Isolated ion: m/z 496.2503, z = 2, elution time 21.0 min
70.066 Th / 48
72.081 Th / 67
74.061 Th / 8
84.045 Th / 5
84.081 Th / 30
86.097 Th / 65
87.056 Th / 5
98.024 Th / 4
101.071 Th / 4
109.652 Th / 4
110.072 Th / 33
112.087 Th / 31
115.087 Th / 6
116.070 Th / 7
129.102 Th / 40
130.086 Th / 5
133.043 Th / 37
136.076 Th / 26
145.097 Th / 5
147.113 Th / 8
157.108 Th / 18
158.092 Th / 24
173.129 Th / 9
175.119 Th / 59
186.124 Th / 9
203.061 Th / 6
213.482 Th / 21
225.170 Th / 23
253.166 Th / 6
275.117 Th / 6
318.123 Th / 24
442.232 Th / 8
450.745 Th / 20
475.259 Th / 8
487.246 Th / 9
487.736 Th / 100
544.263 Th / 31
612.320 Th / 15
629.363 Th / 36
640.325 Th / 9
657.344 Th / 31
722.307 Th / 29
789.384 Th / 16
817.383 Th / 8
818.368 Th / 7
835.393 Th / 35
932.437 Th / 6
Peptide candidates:
* RLGC[Carbamidomethyl]GLC[Carbamidomethyl]R: 0.99
Molecular formula: C38H70N16O11S2 | Protein: Uncharacterized protein (DPMN_031324, A0A9D4RH80) | Position in protein: 322-329 | Taxon: Dreissena polymorpha | Precursor neutral mass: 990.486 Da | Order not shown by the fragments: G3-C4
Identified fragments: 175.12: y_1 | 722.31: y_6 | 835.39: y_7 | 487.25: b_4 | 544.26: b_5 | 657.34: b_6 | 817.38: b_7 | 157.11: y_1-H2O | 158.09: y_1-NH3 | 318.12: y_2-NH3 | 818.37: y_7-NH3 | 253.17: b_2-NH3 | 640.33: b_6-NH3 | 789.38: a_7 | 487.74: precursor-NH3^2 | 86.10: immonium L/I | 112.09: immonium R-NH3 | 133.04: immonium C(cam)

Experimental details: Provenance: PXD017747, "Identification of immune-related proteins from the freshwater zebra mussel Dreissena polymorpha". The sample was prepared from Dreissena polymorpha. Proteolytic enzyme: trypsin. Run on Q Exactive HF.